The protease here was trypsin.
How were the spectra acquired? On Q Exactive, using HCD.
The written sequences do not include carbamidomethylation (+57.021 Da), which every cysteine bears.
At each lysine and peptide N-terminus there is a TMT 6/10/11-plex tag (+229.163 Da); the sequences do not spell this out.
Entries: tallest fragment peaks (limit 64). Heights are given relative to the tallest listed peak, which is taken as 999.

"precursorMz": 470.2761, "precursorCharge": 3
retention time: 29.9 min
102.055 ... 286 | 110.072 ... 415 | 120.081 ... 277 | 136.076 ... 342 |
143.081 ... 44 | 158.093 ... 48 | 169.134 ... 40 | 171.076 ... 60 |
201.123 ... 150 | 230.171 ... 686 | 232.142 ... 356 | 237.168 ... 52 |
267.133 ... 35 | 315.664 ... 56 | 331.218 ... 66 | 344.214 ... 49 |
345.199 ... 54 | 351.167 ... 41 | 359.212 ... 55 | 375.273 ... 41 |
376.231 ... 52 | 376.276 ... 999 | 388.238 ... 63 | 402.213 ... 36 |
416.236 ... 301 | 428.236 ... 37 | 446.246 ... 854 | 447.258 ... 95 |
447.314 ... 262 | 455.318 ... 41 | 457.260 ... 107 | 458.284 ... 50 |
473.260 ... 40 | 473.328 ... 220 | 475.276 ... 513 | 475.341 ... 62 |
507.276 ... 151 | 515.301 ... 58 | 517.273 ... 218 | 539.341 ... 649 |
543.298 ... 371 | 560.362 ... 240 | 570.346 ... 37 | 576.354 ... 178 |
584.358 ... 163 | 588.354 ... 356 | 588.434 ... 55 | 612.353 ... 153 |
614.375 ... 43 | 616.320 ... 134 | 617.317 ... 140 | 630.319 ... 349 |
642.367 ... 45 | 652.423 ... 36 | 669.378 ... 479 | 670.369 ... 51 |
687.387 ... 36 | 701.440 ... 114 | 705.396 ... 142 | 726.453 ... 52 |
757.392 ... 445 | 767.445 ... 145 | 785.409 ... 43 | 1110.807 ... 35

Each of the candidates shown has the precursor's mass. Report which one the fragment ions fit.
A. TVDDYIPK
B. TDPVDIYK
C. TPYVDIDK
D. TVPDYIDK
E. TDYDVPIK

Final answer: B, TDPVDIYK.

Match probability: 99%
Identified fragments: 376.276 [y1] | 446.246 [b2] | 230.171 [intact tag] | 539.341 [y2] | 757.392 [b5] | 543.298 [b3] | 136.076 [imm. Y] | 767.445 [y4] | 331.218 [b1] | 515.301 [a3] | 642.367 [b4] | 614.375 [a4] | 428.236 [b2-H2O] | 652.423 [y3]
Likely interfering peptide: ASSLIEEAK, 3+, precursor 469.28. Ions: 388.238 [b2] | 447.314 [y2] | 475.276 [b3] | 576.354 [y3] | 588.354 [b4] | 701.440 [b5] | 705.396 [y4]